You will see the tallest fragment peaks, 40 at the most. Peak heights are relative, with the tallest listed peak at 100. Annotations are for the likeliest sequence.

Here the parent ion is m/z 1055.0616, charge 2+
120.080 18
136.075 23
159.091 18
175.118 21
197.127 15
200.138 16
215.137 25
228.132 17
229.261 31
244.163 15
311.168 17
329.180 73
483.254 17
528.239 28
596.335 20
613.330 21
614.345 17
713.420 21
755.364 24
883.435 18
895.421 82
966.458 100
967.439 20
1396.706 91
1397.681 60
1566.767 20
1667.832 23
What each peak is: y14 1396.706 | b3 329.180 | y5 528.239 | b2 215.137 | y17 1667.832 | b7 713.420 | b6-H2O 596.335 | y8 883.435 | b3-H2O 311.168 | b6 614.345 | internal IN 228.132 | internal IN-CO 200.138 | b2-H2O 197.127
Top candidate: TINITAVGGNATLLELGVDTH
Posterior probability: 0.90
Elemental formula: C91H153N25O32; Monoisotopic mass: 2108.1113 Da; Mass error: -1.3 ppm; Explained intensity: 45%; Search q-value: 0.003; Neutral mass: 2108.109 Da; Stretches of unproven order: T1-I2, T5-A6, G8-L13, L14-L16, G17-H21

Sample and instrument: The sample is from Vibrio cholerae O1 biovar El Tor str. N16961. Recorded for this sample: material: cell lysate immunoprecipitate; genotype: wild type with SPA-tagged vcdP over-expression plasmid; treatment: anti-FLAG pull-down; medium: LB; time: mid-log phase. Cleavage enzyme: trypsin. The measurements used Q Exactive Plus as the mass spectrometer and HCD for fragmentation.